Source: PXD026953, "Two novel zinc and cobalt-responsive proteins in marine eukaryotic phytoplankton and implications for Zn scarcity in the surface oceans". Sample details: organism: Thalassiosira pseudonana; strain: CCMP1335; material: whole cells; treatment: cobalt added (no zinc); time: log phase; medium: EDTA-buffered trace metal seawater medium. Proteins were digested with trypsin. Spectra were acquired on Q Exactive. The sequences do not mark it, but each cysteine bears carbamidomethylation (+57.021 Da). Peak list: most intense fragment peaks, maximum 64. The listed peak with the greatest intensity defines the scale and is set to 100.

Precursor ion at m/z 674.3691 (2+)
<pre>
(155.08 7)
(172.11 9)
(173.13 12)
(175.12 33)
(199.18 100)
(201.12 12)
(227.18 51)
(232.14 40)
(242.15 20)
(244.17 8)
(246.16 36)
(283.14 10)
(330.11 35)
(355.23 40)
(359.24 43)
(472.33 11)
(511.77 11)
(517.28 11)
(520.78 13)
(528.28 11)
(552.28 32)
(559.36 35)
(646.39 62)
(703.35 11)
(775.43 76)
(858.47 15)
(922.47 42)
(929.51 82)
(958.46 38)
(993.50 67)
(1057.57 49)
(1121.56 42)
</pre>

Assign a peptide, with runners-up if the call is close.
IIQAM(ox)ESSIIAR
Certainty: very strong, 99%

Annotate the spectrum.
m/z 175.12: y1+
m/z 246.16: y2+
m/z 359.24: y3+
m/z 472.33: y4+
m/z 559.36: y5+
m/z 646.39: y6+
m/z 775.43: y7+
m/z 922.47: y8+
m/z 993.50: y9+
m/z 1121.56: y10+
m/z 227.18: b2+
m/z 355.23: b3+
m/z 858.47: y8-CH4SO+
m/z 929.51: y9-CH4SO+
m/z 1057.57: y10-CH4SO+
m/z 552.28: y10-H2O++
m/z 199.18: a2+
m/z 173.13: internal-SI-CO
m/z 201.12: internal-SI
m/z 242.15: internal-IQ